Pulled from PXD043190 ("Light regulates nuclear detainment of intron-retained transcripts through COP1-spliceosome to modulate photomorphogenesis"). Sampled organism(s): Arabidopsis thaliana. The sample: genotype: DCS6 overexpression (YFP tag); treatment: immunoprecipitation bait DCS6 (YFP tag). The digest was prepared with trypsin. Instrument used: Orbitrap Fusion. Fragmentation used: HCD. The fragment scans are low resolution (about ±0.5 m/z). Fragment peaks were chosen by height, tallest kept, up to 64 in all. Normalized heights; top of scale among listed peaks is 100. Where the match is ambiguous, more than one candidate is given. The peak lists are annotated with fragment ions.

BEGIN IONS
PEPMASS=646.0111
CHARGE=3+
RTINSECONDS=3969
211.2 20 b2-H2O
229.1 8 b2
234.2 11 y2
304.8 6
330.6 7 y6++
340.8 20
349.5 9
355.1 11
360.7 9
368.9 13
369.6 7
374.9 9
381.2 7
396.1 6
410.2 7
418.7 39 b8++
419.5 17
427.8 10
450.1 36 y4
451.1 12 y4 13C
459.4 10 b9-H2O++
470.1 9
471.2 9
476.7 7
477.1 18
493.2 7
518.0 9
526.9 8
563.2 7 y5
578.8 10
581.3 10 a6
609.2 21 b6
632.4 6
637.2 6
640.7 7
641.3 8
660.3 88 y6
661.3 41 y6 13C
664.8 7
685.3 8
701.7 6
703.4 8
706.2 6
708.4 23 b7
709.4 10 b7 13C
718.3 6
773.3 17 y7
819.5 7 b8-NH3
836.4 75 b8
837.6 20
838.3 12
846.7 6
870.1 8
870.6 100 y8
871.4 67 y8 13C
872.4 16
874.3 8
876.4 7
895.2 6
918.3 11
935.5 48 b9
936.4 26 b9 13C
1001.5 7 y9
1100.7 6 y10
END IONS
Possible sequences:
- DIGHSVVQVMPLPITDSK 99%
Chemical formula: C85H142N22O27S
Monoisotopic mass: 1935.0135 Da
Error: -1.1 ppm
Share of listed intensity explained: 65%
Backbone bonds with an ion: 11 of 17
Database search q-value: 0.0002
Order not shown by the fragments: D1-I2, G3-V6, T15-D16, S17-K18